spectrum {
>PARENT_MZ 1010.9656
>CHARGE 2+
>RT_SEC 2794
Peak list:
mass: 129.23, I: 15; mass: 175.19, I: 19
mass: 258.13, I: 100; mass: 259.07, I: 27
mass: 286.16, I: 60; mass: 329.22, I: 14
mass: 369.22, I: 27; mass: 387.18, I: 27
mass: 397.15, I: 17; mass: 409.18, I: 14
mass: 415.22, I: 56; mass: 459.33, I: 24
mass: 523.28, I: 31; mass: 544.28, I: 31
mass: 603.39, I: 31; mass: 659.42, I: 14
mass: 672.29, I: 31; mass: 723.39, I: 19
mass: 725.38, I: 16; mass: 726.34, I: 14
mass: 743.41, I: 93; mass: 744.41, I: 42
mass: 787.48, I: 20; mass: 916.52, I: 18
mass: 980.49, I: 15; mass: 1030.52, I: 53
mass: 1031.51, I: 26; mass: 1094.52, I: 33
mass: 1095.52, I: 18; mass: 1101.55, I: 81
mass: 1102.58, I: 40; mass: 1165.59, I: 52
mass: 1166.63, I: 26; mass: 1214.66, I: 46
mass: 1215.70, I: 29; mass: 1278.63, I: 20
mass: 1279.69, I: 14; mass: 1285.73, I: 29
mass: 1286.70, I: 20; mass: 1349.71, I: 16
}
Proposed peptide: (+57.02)-DLEEQALANEQTVNSM(+15.99)R
Match confidence: 45%
Also possible: D(+57.02)LEEQALANEQTVNSM(+15.99)R (20%); none of these (35%)
The peaks do not settle the modification site.
Matched peaks (first sequence): y1 175.19; a2 258.13; b2 286.16; a3 387.18; b3-H2O 397.15; y3 409.18; b3 415.22; y4 523.28; b4 544.28; b5 672.29; y6 723.39; b6-H2O 725.38; b6 743.41; b6 M+1 744.41; y8 980.49; y9 1094.52; y9 M+1 1095.52; y10 1165.59; y10 M+1 1166.63; y11 1278.63; y11 M+1 1279.69; y12 1349.71

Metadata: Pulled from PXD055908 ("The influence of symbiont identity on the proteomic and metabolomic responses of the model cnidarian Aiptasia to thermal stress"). The sample was taken from Exaiptasia diaphana. Sample conditions: material: host tissue fraction (symbionts removed). The digesting enzyme was trypsin. Spectra were acquired by HCD fragmentation; the instrument was Orbitrap Fusion Lumos. Fragment m/z values are accurate only to about 0.5.